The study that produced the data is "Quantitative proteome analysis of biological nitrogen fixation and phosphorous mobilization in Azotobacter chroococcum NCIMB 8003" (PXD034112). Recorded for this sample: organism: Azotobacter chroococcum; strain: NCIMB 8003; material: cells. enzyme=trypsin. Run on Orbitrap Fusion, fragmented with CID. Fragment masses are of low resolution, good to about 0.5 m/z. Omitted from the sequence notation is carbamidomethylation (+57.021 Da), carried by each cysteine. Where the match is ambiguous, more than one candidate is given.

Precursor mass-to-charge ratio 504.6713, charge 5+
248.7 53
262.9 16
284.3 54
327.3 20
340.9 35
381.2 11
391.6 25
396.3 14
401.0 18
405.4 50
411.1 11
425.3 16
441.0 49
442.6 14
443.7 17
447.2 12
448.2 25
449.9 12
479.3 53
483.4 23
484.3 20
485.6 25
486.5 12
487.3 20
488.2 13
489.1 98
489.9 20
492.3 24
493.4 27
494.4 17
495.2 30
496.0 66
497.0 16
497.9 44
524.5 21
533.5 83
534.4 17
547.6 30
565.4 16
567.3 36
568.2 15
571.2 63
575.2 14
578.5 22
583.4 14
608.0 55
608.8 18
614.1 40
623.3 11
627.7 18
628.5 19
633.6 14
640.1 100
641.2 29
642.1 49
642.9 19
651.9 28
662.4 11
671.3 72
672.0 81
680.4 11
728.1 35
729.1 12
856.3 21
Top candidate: RSHDALEANALSVEKSTGEVHLR
Match confidence: near certain
Modifications: none
Backbone bonds with an ion: 13 of 22
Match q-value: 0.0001
Measured neutral mass: 2518.320 Da
Order not shown by the fragments: R1-H3, E14-E19, H21-R23
Peak labels: {"248.7": "b4^2", "262.9": "y4^2", "284.3": "b5^2", "340.9": "b6^2", "381.2": "b3", "405.4": "b7^2", "425.3": "y3", "441.0": "b8^2", "496.0": "b4", "497.0": "b4 iso1", "497.9": "b9^2", "524.5": "y4", "533.5": "b10^2", "547.6": "y15^3", "567.3": "b5", "568.2": "b5 iso1", "571.2": "y16^3", "578.5": "y10^2", "614.1": "y17^3", "633.6": "b12^2", "662.4": "b6-H2O or y12-H2O^2", "671.3": "y12^2", "680.4": "b6", "728.1": "y13^2", "856.3": "y16^2"}